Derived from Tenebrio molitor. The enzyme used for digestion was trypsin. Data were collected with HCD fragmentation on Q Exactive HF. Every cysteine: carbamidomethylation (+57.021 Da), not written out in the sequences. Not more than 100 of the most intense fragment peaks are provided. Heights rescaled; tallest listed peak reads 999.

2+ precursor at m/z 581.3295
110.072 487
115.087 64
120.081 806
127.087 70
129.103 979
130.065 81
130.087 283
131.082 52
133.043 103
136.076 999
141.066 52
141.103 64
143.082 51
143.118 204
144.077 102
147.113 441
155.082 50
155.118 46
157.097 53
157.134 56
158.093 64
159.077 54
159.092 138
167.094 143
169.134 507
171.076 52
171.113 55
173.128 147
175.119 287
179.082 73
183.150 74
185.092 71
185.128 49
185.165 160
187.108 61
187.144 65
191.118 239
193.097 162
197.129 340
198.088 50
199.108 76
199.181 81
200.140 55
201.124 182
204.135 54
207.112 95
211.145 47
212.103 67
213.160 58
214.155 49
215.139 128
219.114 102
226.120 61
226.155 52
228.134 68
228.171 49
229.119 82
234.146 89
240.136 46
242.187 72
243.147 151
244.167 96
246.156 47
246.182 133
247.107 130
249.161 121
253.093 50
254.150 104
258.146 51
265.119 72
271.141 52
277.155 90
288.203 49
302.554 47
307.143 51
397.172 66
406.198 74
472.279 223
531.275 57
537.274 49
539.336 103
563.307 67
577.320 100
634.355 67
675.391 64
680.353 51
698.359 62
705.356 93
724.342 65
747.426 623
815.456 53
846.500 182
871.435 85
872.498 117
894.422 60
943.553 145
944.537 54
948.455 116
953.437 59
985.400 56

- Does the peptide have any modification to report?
  No reportable modification.

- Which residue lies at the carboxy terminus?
  It is lysine (K).

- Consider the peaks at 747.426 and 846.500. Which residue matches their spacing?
  Observed 99.074, residue mass 99.068, matched to valine (V).

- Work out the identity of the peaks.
  147.113 [y1 +K]; 246.182 [y2 +V]; 577.320 [y5 +TTE]; 747.426 [y7 +GL]; 846.500 [y8 +V]; 943.553 [y9 +P]; 472.279 [y9^2]; 219.114 [b2 +FA]; 129.103 [y1-H2O]; 130.087 [y1-NH3]; 228.171 [y2-H2O]; 191.118 [a2]; 254.150 [int(PVG)]; 120.081 [imm F]

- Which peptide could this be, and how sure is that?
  {"FAPVGLTTEVK": 0.99}

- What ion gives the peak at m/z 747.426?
  m/z 747.426 = y7; the last 7 residues (GLTTEVK), charge 1+.

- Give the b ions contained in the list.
  b2.